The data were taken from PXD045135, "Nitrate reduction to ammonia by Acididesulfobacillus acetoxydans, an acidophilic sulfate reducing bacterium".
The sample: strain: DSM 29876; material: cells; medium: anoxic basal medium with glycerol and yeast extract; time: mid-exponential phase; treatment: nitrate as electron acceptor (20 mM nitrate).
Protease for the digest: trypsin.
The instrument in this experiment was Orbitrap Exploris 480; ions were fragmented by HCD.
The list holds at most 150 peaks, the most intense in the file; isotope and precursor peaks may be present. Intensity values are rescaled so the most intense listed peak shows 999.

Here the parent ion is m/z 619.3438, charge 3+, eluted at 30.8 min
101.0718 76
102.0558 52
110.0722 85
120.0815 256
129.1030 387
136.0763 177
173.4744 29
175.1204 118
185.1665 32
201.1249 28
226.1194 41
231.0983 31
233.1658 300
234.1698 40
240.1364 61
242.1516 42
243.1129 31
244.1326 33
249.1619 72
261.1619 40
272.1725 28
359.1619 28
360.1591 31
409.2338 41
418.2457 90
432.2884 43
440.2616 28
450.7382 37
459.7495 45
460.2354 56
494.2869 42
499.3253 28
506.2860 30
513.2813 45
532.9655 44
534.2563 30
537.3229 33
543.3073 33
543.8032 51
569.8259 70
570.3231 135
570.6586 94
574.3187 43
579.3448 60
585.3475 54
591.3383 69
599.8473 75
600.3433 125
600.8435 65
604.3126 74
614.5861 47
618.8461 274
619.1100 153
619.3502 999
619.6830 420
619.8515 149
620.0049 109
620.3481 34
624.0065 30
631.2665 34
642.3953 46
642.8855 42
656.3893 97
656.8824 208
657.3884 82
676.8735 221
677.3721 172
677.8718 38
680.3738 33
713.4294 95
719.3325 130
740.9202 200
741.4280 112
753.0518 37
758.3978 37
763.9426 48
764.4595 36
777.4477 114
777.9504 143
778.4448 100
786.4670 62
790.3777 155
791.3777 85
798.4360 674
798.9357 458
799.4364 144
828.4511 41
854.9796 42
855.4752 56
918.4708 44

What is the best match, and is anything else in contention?
FIDKDVLSFSIPYRR
Assignment confidence: 99%

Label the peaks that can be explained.
120.0815: Imm-F, 136.0763: Imm-Y, 175.1204: y1, 201.1249: int(LS), 233.1658: a2, 234.1698: a2 iso1, 244.1326: b4-NH3^2+, 261.1619: b2, 459.7495: b8^2+, 494.2869: y3, 513.2813: y8^2+, 569.8259: y9^2+, 570.3231: y14^3+, 570.6586: y14^3+ iso1, 574.3187: y4-NH3, 591.3383: y4, 676.8735: y11^2+, 677.3721: y11^2+ iso1, 677.8718: y11^2+ iso2, 740.9202: y12^2+, 741.4280: y12^2+ iso1, 798.4360: y13^2+, 798.9357: y13^2+ iso1, 799.4364: y13^2+ iso2, 854.9796: y14^2+, 855.4752: y14^2+ iso1
Likely also present: RYDVQRVPALILEKADADSGVR, 4+, precursor 618.59. Ions: 418.2457: y4, 604.3126: y6, 719.3325: y7, 790.3777: y8, 918.4708: y9